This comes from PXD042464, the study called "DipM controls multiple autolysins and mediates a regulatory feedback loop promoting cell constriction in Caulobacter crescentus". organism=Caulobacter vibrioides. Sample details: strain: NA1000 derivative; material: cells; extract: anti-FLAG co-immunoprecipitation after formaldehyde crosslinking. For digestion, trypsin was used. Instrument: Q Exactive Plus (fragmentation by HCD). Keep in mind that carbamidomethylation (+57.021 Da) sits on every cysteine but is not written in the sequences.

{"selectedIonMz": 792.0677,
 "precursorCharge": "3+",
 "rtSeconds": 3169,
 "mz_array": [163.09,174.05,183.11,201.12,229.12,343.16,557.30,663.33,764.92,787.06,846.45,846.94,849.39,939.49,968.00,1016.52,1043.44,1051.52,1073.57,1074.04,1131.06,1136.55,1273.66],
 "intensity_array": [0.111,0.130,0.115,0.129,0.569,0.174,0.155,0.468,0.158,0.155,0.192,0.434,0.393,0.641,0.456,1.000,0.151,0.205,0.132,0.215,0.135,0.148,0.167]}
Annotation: y18^2+ 1016.52, y16^2+ 939.49, b2 229.12, y6 663.33, y17^2+ 968.00, y8 849.39, y15^2+ 846.45, b3 343.16, y12 1273.66, y14^2+ 764.92, y20^2+ 1131.06, a2 201.12
Hits:
#1 LDNPGWYVRPTLIADTQAGMR [almost certain]
Molecular formula: C105H164N30O31S | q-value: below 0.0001 | Protein: Alpha-ketoglutaric semialdehyde dehydrogenase xylA (xylA, A0A0H3C801) | Protein positions: 355-375 | Taxon: Caulobacter vibrioides | Measured neutral mass: 2373.181 Da | Residues the ladder does not order: V8-R9, P10-I13, A14-D15, T16-R21